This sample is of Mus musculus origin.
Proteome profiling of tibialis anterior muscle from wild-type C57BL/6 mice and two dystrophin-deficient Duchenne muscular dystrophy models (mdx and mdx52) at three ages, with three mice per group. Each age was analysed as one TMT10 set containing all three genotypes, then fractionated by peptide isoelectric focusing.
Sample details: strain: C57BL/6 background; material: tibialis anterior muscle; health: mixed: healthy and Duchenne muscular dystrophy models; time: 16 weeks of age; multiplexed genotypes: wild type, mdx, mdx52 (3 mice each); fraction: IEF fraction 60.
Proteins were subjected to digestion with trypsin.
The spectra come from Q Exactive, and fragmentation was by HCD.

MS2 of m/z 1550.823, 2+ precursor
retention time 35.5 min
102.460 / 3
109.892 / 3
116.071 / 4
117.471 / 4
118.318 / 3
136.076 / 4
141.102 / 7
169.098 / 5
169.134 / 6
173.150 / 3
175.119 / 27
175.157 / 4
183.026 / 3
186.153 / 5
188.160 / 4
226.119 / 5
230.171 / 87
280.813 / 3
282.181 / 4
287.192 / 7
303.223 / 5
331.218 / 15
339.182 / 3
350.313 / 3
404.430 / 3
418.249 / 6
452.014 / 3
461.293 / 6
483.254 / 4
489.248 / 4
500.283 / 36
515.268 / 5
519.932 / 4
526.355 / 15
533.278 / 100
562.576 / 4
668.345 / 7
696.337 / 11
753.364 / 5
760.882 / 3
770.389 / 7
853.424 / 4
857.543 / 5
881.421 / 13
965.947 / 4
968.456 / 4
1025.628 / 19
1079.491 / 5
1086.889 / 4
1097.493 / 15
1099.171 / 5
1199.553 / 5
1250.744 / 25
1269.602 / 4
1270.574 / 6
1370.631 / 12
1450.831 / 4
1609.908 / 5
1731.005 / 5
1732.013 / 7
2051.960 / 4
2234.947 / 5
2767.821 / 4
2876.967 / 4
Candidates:
- [TMT6plex]-TSDYGQSETATPALAQPQPAK[TMT6plex]PVER: firm, 99%
Chemical formula: C129[13C]8H220N34[15N]2O45 | Calculated mass: 3099.6242 Da | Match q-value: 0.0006 | Observed mass: 3099.631 Da
Marked peaks:
102.460 / 3 (unassigned)
109.892 / 3 (unassigned)
116.071 / 4 (unassigned)
117.471 / 4 (unassigned)
118.318 / 3 (unassigned)
136.076 / 4 (imm Y)
141.102 / 7 (int(PA-CO))
169.098 / 5 (int(PA))
169.134 / 6 (unassigned)
173.150 / 3 (unassigned)
175.119 / 27 (y1)
175.157 / 4 (unassigned)
183.026 / 3 (unassigned)
186.153 / 5 (unassigned)
188.160 / 4 (unassigned)
226.119 / 5 (int(QP))
230.171 / 87 (tag ion)
280.813 / 3 (unassigned)
282.181 / 4 (int(PAL))
287.192 / 7 (unassigned)
303.223 / 5 (a1)
331.218 / 15 (b1)
339.182 / 3 (unassigned)
350.313 / 3 (unassigned)
404.430 / 3 (unassigned)
418.249 / 6 (b2)
452.014 / 3 (unassigned)
461.293 / 6 (unassigned)
483.254 / 4 (y4-NH3)
489.248 / 4 (unassigned)
500.283 / 36 (y4)
515.268 / 5 (b3-H2O)
519.932 / 4 (unassigned)
526.355 / 15 (int(PAK[TMT6plex]))
533.278 / 100 (b3)
562.576 / 4 (unassigned)
668.345 / 7 (a4)
696.337 / 11 (b4)
753.364 / 5 (b5)
760.882 / 3 (unassigned)
770.389 / 7 (unassigned)
853.424 / 4 (a6)
857.543 / 5 (y5)
881.421 / 13 (b6)
965.947 / 4 (unassigned)
968.456 / 4 (b7)
1025.628 / 19 (y7)
1079.491 / 5 (b8-H2O)
1086.889 / 4 (unassigned)
1097.493 / 15 (b8)
1099.171 / 5 (unassigned)
1199.553 / 5 (unassigned)
1250.744 / 25 (y9)
1269.602 / 4 (unassigned)
1270.574 / 6 (unassigned)
1370.631 / 12 (b11)
1450.831 / 4 (unassigned)
1609.908 / 5 (unassigned)
1731.005 / 5 (y14)
1732.013 / 7 (y14 iso1)
2051.960 / 4 (unassigned)
2234.947 / 5 (unassigned)
2767.821 / 4 (unassigned)
2876.967 / 4 (unassigned)